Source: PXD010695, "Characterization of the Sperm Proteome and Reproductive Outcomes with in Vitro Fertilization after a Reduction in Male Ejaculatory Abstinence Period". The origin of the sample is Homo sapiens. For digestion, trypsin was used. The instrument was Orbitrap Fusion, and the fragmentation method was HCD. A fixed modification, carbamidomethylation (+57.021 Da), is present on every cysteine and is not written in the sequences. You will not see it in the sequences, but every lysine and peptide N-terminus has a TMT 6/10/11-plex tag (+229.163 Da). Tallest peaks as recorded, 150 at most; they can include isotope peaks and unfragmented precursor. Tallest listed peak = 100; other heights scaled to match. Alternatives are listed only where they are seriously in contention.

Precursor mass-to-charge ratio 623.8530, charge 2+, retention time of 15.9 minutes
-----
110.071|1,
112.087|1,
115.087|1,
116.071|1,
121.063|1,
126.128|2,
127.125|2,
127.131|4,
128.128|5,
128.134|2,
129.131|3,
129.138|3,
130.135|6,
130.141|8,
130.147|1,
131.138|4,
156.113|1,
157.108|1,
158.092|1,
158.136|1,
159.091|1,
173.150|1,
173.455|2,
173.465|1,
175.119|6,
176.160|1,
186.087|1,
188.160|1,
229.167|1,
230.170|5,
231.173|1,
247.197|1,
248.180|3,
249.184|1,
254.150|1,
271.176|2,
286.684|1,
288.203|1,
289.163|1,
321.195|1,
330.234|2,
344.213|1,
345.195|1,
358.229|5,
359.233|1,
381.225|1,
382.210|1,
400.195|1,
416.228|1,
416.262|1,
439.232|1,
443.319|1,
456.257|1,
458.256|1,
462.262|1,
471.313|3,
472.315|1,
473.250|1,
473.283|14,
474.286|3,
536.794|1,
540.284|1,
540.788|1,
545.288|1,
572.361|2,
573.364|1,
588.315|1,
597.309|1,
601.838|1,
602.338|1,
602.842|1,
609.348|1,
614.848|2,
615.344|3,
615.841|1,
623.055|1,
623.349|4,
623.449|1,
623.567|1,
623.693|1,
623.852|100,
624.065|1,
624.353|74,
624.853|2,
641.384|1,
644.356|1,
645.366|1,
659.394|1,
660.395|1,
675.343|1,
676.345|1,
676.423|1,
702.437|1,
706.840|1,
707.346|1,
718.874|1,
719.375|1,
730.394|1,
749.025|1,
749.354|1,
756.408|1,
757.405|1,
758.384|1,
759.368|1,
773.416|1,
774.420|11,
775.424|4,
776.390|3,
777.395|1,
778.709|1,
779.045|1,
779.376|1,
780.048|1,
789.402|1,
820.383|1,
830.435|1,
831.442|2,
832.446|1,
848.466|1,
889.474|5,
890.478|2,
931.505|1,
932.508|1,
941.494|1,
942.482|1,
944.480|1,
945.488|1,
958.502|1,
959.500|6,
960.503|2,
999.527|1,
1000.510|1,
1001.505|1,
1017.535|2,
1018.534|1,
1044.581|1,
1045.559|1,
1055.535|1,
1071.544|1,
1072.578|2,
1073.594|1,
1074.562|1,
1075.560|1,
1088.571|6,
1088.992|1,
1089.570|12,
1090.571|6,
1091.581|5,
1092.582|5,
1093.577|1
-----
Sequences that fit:
  QLTSDGQLR	very strong
Error: +2.8 ppm
Matched intensity: 80%
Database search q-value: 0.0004
Neutral mass: 1245.691 Da
Order not shown by the fragments: none
Marked peaks: 175.119 [y1], 288.203 [y2], 416.262 [y3], 473.283 [y4], 588.315 [y5], 675.343 [y6], 776.390 [y7], 889.474 [y8], 358.229 [b1], 471.313 [b2], 572.361 [b3], 659.394 [b4], 774.420 [b5], 831.442 [b6], 959.500 [b7], 1072.578 [b8], 157.108 [y1-H2O], 158.092 [y1-NH3], 271.176 [y2-NH3], 456.257 [y4-NH3], 758.384 [y7-H2O], 759.368 [y7-NH3], 641.384 [b4-H2O], 756.408 [b5-H2O], 941.494 [b7-H2O], 942.482 [b7-NH3], 330.234 [a1], 443.319 [a2], 931.505 [a7], 614.848 [prec-H2O 2+], 615.344 [prec-NH3 2+], 623.852 [prec 2+], 186.087 [int GQ], 112.087 [imm. R-NH3], 230.170 [whole tag], 126.128 [reporter], 127.125 [reporter], 127.131 [reporter], 128.128 [reporter], 128.134 [reporter], 129.131 [reporter], 129.138 [reporter], 130.135 [reporter], 130.141 [reporter], 130.147 [reporter], 131.138 [reporter], 231.173 [whole tag M+1], 359.233 [b1 M+1], 472.315 [b2 M+1], 474.286 [y4 M+1], 573.364 [b3 M+1], 615.841 [prec-NH3 2+ M+1], 624.353 [prec 2+ M+1], 624.853 [prec 2+ M+2], 660.395 [b4 M+1], 676.345 [y6 M+1], 775.424 [b5 M+1], 777.395 [y7 M+1], 832.446 [b6 M+1], 890.478 [y8 M+1], 932.508 [a7 M+1], 960.503 [b7 M+1]